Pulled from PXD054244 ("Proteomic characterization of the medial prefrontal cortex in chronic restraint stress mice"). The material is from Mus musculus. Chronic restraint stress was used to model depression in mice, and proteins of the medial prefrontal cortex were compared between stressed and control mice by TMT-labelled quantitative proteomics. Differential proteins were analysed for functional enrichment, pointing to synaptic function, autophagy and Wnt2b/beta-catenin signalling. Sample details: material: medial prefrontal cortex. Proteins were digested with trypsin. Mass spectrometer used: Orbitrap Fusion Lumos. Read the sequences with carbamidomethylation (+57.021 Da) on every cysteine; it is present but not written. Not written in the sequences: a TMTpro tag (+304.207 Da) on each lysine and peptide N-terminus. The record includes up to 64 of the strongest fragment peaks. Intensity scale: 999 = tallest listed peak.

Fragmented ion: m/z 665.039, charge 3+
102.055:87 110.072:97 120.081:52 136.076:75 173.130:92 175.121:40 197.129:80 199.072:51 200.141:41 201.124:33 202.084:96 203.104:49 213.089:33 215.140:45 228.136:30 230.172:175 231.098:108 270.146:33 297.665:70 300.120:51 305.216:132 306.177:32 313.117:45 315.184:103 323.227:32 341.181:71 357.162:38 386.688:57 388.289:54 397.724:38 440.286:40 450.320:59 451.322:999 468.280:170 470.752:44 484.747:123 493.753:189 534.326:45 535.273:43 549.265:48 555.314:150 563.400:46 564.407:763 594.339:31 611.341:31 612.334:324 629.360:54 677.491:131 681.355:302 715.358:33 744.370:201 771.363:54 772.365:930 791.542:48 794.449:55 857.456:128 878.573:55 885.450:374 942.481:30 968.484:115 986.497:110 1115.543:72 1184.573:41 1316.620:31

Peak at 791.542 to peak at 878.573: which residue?
Taking the difference yields 87.031, in agreement with serine (S), residue mass 87.032.

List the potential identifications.
YSGCLTESNLIK (confidence 99%)

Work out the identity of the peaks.
Imm-E at 102.055, Imm-Y at 136.076, internal LT-H2O at 197.129, internal NL-CO at 200.141, internal SN at 202.084, internal TE-CO at 203.104, internal TE-H2O at 213.089, internal LT at 215.140, internal NL at 228.136, internal TE at 231.098, tag ion at 305.216, a_1+ at 440.286, y_1+ at 451.322, b_1+ at 468.280, b_2+ at 555.314, y_2+ at 564.407, b_3+ at 612.334, y_3+ at 677.491, a_4+ at 744.370, b_4+ at 772.365, y_4+ at 791.542, a_5+ at 857.456, y_5+ at 878.573, b_5+ at 885.450, b_6-H2O+ at 968.484, b_6+ at 986.497, b_7+ at 1115.543, b_8-H2O+ at 1184.573, b_9+ at 1316.620

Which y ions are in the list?
y1, y2, y3, y4 and y5.

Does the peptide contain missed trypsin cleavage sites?
The peptide contains none.